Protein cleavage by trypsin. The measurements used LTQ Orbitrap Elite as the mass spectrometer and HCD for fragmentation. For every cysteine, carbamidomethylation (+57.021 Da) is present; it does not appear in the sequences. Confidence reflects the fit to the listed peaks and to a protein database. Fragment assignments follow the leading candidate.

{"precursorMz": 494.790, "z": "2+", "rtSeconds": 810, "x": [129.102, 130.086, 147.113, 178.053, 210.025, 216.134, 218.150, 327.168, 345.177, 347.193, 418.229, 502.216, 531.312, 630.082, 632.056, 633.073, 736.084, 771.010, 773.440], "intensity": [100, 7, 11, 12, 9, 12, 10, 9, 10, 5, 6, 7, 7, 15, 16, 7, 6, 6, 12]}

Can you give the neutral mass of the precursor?
Take the m/z, subtract 1.00728, multiply what remains by 2, and you get 987.565 Da.

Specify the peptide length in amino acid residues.
It has 9 residues.

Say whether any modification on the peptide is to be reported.
No modification to report.

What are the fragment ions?
147.113: y1
218.150: y2
347.193: y3
418.229: y4
531.312: y5
773.440: y7
216.134: b2
129.102: y1-H2O
130.086: y1-NH3

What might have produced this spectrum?
KSIELAEAK [confident]

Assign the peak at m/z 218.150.
m/z 218.150 represents y2, namely the last 2 residues (AK), charge 1+.

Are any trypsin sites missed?
Missed sites: 1, after K1.

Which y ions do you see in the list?
y1, y2, y3, y4, y5 and y7.

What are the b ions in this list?
b2.